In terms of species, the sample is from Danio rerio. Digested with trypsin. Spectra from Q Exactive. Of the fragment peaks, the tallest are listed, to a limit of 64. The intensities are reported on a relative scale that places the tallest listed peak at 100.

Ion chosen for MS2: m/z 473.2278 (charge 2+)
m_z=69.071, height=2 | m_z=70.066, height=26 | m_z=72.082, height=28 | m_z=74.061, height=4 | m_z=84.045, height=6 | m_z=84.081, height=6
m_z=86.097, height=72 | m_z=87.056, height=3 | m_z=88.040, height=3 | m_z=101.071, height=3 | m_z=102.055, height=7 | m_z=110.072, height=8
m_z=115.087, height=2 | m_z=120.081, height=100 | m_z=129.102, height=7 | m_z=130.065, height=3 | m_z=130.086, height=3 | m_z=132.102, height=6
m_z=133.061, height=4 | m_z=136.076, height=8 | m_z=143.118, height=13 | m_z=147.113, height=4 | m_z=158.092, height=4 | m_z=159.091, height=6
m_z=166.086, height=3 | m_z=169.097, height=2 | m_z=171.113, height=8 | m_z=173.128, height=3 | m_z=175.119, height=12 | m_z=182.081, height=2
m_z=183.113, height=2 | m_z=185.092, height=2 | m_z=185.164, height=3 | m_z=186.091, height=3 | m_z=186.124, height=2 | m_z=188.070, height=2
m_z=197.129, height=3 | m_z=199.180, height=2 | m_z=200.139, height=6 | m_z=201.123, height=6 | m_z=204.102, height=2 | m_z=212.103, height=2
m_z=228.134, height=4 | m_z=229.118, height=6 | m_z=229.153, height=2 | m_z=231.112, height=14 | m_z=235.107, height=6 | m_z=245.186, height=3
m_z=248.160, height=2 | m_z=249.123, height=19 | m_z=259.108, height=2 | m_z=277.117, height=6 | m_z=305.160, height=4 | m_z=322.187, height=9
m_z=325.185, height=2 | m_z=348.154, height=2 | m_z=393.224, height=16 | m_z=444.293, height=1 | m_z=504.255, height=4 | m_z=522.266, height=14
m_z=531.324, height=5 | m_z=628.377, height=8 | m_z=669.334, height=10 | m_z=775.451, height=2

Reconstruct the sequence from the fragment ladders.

Converting the precursor at m/z 473.2278 (2+) to neutral mass gives 944.441 Da.

Reading the y ions from the C-terminus, with water plus a proton (19.018) as the start:
y1 175.119: +156.101 = R
y2 322.187: +147.068 = F
y3 393.224: +71.037 = A
y4 522.266: +129.042 = E
y5 669.334: +147.068 = F
Delta mass, final y ion to intact peptide (MH+): 276.11 = a gap, perhaps E + F

Putting the steps together: {276.11}FEAFR. This is not a full sequence.

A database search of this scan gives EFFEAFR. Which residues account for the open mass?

EF weighs 276.111, for the gap of 276.11.
Whole peptide: calculated 944.439 Da, measured 944.441.

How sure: very strong
Marked peaks: 84.045 is imm(E-18) | 102.055 is a1 | 120.081 is imm(F) | 158.092 is y1-17 | 175.119 is y1 | 249.123 is a2 | 259.108 is b2-18 | 277.117 is b2 | 305.160 is y2-17 | 322.187 is y2 | 348.154 is internal FEA | 393.224 is y3 | 504.255 is y4-18 | 522.266 is y4 | 669.334 is y5